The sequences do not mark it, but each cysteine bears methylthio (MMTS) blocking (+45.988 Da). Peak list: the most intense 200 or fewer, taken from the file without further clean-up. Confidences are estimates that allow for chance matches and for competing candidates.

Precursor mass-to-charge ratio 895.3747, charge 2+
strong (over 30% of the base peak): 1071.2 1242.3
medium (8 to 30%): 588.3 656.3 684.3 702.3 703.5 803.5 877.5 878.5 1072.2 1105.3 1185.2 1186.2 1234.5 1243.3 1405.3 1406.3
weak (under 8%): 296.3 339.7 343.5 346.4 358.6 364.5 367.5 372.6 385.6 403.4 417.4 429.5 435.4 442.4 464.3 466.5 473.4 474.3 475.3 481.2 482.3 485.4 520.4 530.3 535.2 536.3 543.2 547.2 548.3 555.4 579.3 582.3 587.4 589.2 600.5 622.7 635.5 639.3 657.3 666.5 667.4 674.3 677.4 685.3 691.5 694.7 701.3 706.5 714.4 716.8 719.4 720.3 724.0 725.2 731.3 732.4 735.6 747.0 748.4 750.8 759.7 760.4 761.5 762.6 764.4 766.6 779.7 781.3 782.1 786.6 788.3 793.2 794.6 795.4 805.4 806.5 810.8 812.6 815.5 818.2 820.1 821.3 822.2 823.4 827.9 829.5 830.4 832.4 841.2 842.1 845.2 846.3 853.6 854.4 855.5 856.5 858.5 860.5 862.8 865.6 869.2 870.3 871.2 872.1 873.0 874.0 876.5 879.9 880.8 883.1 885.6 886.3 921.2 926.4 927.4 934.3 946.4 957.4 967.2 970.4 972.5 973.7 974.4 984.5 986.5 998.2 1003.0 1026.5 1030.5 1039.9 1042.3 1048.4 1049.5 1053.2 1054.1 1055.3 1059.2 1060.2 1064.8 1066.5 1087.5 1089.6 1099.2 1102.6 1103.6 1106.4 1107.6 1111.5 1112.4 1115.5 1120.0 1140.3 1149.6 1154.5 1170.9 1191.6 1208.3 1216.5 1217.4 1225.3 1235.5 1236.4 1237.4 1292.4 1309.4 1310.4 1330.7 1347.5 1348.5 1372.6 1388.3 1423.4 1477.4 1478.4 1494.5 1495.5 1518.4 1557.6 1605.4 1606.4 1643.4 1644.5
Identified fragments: 845.2 = y7 | 1071.2 = y9 | 1185.2 = y10 | 1242.3 = y11 | 1405.3 = y12 | 703.5 = y12^2 | 759.7 = y13^2 | 803.5 = y14^2 | 548.3 = b5 | 1494.5 = b14 | 1643.4 = b15 | 1053.2 = y9-H2O | 1225.3 = y11-NH3 | 701.3 = b7-H2O | 702.3 = b7-NH3 | 927.4 = b9-H2O | 886.3 = precursor-H2O^2 | 846.3 = y7 iso1 | 1072.2 = y9 iso1 | 1186.2 = y10 iso1 | 1243.3 = y11 iso1 | 1406.3 = y12 iso1 | 1495.5 = b14 iso1 | 1644.5 = b15 iso1
Suggested sequence: AISIYGNPENCTNACK (0.99)
Chemical formula: C72H116N20O25S4
Cleavages seen: 9 of 15
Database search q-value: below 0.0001
Precursor neutral mass: 1788.735 Da
Residues the ladder does not order: A1-I2, P8-E9, N10-A14

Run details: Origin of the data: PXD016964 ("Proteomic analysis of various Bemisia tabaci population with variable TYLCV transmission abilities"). Organism: Bemisia tabaci. Recorded for this sample: material: whole adult insects; medium: cotton seedlings. Digestion: trypsin. Which instrument? LTQ Orbitrap Velos. Fragment m/z values are accurate only to about 0.5.